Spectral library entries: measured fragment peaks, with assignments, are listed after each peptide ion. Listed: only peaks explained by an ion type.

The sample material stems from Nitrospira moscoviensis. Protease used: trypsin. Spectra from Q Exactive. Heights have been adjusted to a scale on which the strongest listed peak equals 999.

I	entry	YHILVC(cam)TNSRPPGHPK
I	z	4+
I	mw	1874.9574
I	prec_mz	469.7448
130.0856  125 [y1-NH3+]
133.0419  297 [Imm-C(cam)]
136.0748  222 [Imm-Y]
147.1116  315 [y1+]
226.1537  343 [y2-H2O+]
244.1640  999 [y2+]
301.1281  880 [b2+]
414.2106  991 [b3+]
438.2443  184 [y4+]
495.2654  370 [y9++]
499.2975  129 [a4+]
527.2958  416 [b4+]
545.7905  410 [y10++]
Confidence in the match: 0.99

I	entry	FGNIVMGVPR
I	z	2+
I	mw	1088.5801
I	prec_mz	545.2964
86.0966  793 [Imm-L/I]
87.0556  426 [Imm-N]
104.0529  444 [Imm-M]
120.0805  999 [Imm-F]
175.1190  117 [y1+]
205.0960  234 [b2+]
255.1435  303 [y2-NH3+]
272.1696  141 [y2+]
319.1393  457 [b3+]
428.2611  285 [y4+]
559.2969  404 [y5+]
658.3636  559 [y6+]
771.4511  146 [y7+]
Confidence in the match: 0.99

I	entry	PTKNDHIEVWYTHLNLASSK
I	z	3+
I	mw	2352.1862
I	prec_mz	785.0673
171.1115  706 [a2+]
199.1068  692 [b2+]
223.1526  308 [internal HI-CO]
230.1508  310 [internal TK]
234.1445  583 [y2+]
239.1112  506 [internal TH]
251.1477  434 [internal HI]
321.1750  901 [y3+]
347.1695  313 [b6++]
352.1974  402 [internal THL]
392.2134  540 [y4+]
435.2436  618 [y8++]
468.2310  869 [b8++]
517.7677  575 [b9++]
619.3409  827 [y6+]
693.3269  486 [b6+]
732.4248  999 [y7+]
752.7173  526 [y19+++]
869.4749  401 [y8+]
924.9476  525 [b15++]
970.5159  978 [y9+]
1034.5229  486 [b9+]
Confidence in the match: 0.99

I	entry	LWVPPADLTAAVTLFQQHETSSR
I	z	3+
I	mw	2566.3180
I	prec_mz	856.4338
266.1486  98 [internal PPA]
272.1712  999 [a2+]
284.1222  185 [internal PAD]
300.1693  684 [b2+]
381.1748  212 [internal PPAD]
450.2322  123 [y4+]
494.2588  125 [internal PPADL]
716.3307  149 [y6+]
723.7010  202 [y20+++]
724.0311  300 [y20+++ iso1]
844.3939  118 [y7+]
972.4445  119 [y8+]
1085.0450  364 [y20++]
1119.5184  160 [y9+]
1232.5991  134 [y10+]
1333.6359  221 [y11+]
1432.7047  119 [y12+]
1503.7404  121 [y13+]
1574.7821  106 [y14+]
1675.8302  111 [y15+]
Confidence in the match: 0.90

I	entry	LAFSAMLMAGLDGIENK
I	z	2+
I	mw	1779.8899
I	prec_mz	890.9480
129.1017  590 [y1-H2O+]
130.0852  199 [y1-NH3+]
147.1118  242 [y1+]
157.1328  482 [a2+]
185.1276  730 [b2+]
244.1277  154 [y2-NH3+]
260.1054  134 [internal MAG]
261.1545  557 [y2+]
286.1396  246 [internal GLD]
288.1335  516 [internal AFS-H2O]
290.1156  262 [internal SAM]
306.1437  183 [internal AFS]
316.1662  236 [internal AML]
332.1971  138 [b3+]
343.1588  149 [internal GLDG]
357.1760  177 [internal IEN]
372.1857  337 [y3-H2O+]
390.1967  317 [y3+]
490.2645  179 [b5+]
560.3022  999 [y5+]
603.2914  169 [b6-H2O+]
621.3032  177 [b6+]
675.3256  446 [y6+]
788.4036  223 [y7+]
845.4315  593 [y8+]
916.4664  553 [y9+]
1047.5128  577 [y10+]
1160.5913  290 [y11+]
1291.6307  245 [y12+]
Confidence in the match: 0.99

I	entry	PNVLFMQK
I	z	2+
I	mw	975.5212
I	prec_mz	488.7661
70.0656  999 [Imm-P]
72.0812  152 [Imm-V]
84.0448  81 [Imm-Q-NH3]
84.0808  172 [Imm-K-NH3]
86.0966  411 [Imm-L/I]
101.0712  85 [Imm-Q]
104.0530  111 [Imm-M]
120.0804  143 [Imm-F]
129.1017  226 [y1-H2O+]
130.0860  85 [y1-NH3+]
147.1123  89 [y1+]
184.1071  79 [a2+]
195.0768  34 [b2-NH3+]
212.1019  378 [b2+]
214.1178  41 [internal NV]
257.1601  97 [y2-H2O+]
258.1431  151 [y2-NH3+]
260.1054  69 [internal MQ]
261.1583  53 [internal LF]
275.1693  63 [y2+]
311.1711  100 [b3+]
327.2017  79 [internal NVL]
406.2094  104 [y3+]
424.2518  40 [b4+]
553.2747  105 [y4+]
666.3551  38 [y5+]
765.4281  42 [y6+]
879.4729  66 [y7+]
Confidence in the match: 0.99